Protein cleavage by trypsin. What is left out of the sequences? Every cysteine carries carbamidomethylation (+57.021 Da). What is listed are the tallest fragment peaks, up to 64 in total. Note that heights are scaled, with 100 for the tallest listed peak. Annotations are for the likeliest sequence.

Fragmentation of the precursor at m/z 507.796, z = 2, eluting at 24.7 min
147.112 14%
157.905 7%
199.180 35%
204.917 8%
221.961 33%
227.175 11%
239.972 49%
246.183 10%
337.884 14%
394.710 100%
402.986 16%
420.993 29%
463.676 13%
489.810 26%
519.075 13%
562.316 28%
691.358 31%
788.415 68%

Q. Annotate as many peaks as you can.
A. 147.112 -> y1, 246.183 -> y2, 562.316 -> y5, 691.358 -> y6, 788.415 -> y7, 394.710 -> y7++, 227.175 -> b2, 199.180 -> a2

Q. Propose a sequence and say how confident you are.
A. LIPESTQVK [99%]